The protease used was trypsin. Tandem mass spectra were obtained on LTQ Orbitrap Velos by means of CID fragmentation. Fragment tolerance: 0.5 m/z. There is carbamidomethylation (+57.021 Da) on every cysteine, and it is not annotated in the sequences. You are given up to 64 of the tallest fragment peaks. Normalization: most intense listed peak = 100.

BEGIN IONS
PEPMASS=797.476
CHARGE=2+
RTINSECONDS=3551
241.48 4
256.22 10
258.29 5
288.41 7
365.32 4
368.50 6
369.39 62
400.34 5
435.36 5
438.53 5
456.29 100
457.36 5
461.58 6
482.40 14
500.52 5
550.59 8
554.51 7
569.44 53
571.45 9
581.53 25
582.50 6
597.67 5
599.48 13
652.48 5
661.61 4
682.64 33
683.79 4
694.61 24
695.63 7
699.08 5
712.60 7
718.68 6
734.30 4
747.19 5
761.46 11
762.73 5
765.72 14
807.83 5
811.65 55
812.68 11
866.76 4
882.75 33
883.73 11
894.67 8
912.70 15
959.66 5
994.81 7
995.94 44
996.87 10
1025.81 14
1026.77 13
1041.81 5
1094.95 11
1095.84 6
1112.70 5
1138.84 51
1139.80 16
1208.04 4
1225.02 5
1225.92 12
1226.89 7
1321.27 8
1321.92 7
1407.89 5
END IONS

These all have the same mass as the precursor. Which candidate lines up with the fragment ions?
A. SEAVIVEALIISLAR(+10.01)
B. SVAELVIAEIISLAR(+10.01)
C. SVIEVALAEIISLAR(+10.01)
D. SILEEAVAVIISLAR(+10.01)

Answer: B, SVAELVIAEIISLAR(+10.01).

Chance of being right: 99%
Assigned peaks: 256.22 y2 | 258.29 b3 | 369.39 y3 | 438.53 y4-H2O | 456.29 y4 | 457.36 y4 13C | 482.40 b5-H2O | 500.52 b5 | 569.44 y5 | 571.45 a6 | 581.53 b6-H2O | 599.48 b6 | 682.64 y6 | 683.79 y6 13C | 694.61 b7-H2O | 695.63 b7-H2O 13C | 712.60 b7 | 765.72 b8-H2O | 811.65 y7 | 812.68 y7 13C | 882.75 y8 | 883.73 y8 13C | 894.67 b9-H2O | 912.70 b9 | 995.94 y9 | 996.87 y9 13C | 1025.81 b10 | 1094.95 y10 | 1095.84 y10 13C | 1138.84 b11 | 1139.80 b11 13C | 1225.92 b12 | 1226.89 b12 13C | 1321.92 b13-NH3 | 1407.89 y13